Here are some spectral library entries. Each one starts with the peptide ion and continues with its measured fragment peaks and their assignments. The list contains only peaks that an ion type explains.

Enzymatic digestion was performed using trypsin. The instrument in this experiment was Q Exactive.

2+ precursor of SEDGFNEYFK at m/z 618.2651
> [87.056,69] immonium N
> [101.108,22] immonium K
> [102.056,71] immonium E
> [120.081,341] immonium F
> [129.102,146] y1-H2O
> [130.087,148] y1-NH3
> [136.076,91] immonium Y
> [147.113,273] y1
> [189.087,999] a2
> [199.071,33] b2-H2O
> [217.082,508] b2
> [227.067,21] ED-H2O internal
> [244.093,122] NE internal
> [245.077,26] ED internal
> [262.118,22] FN internal
> [294.181,147] y2
> [314.098,26] b3-H2O
> [332.110,29] b3
> [389.131,19] b4
> [407.156,66] NEY internal
> [457.244,126] y3
> [568.278,31] y4-H2O
> [586.288,40] y4
> [700.331,85] y5
> [847.398,24] y6
> [904.422,164] y7
> [1019.447,304] y8
Match probability: 99%

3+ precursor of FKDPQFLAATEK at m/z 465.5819
> [101.072,122] immonium Q
> [102.056,49] immonium E
> [120.081,999] immonium F
> [129.103,378] y1-H2O
> [130.087,144] y1-NH3
> [147.113,276] y1
> [185.129,38] LA internal
> [226.119,166] PQ internal
> [244.130,49] KD internal
> [258.145,130] y2-H2O
> [276.156,59] y2
> [377.204,55] y3
> [391.197,131] b3
> [448.241,137] y4
> [519.278,276] y5
> [616.308,47] b5
> [632.362,144] y6
> [763.379,68] b6
Match probability: 99%

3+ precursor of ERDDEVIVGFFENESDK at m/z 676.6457
> [147.113,295] y1
> [157.097,51] VG internal
> [177.102,141] GF-CO internal
> [185.165,108] VI-CO internal
> [205.097,39] GF internal
> [213.160,34] VI internal
> [244.093,115] EN internal
> [249.123,36] FE-CO internal
> [262.140,104] y2
> [267.149,104] FF-CO internal
> [277.119,139] FE internal
> [295.145,29] FF internal
> [304.165,40] VGF internal
> [349.172,292] y3
> [391.161,36] FEN internal
> [460.203,93] y4-H2O
> [478.214,103] y4
> [516.205,123] b4
> [592.258,291] y5
> [627.237,28] b5-H2O
> [645.248,508] b5
> [703.288,96] y6-H2O
> [716.321,135] a6
> [721.301,260] y6
> [744.316,999] b6
> [829.407,253] a7
> [850.354,47] y7-H2O
> [857.400,772] b7
> [868.369,410] y7
> [956.467,104] b8
> [1013.493,206] b9
> [1015.437,118] y8
> [1072.457,401] y9
> [1160.557,37] b10
> [1171.525,148] y10
Match probability: 99%

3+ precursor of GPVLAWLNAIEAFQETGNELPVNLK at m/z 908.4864
> [254.150,191] b3
> [258.109,56] QE internal
> [260.197,80] y2
> [276.134,122] FQ internal
> [311.172,211] PVN internal
> [339.239,51] a4
> [367.235,68] b4
> [374.240,316] y3
> [424.256,77] LPVN internal
> [438.272,105] b5
> [570.362,999] y5
> [624.350,86] b6
> [683.445,221] y6
> [812.487,71] y7
> [922.515,117] b9
> [983.551,89] y9
> [1084.597,204] y10
> [1213.644,104] y11
> [1341.699,63] y12
Match probability: 99%

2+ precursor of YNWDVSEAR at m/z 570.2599
> [84.045,28] immonium E-H2O
> [87.056,26] immonium N
> [88.040,17] immonium D
> [102.055,38] immonium E
> [112.087,17] immonium R-NH3
> [136.076,999] immonium Y
> [158.093,17] y1-NH3
> [159.092,162] immonium W
> [175.119,133] y1
> [187.108,26] VS internal
> [229.130,25] y2-NH3
> [246.156,149] y2
> [250.118,49] a2
> [261.087,96] b2-NH3
> [278.114,157] b2
> [302.113,25] WD internal
> [375.199,17] y3
> [447.166,22] b3-NH3
> [462.230,143] y4
> [561.299,213] y5
> [562.194,18] b4-NH3
> [676.326,198] y6
> [862.405,226] y7
> [976.446,22] y8
Match probability: 99%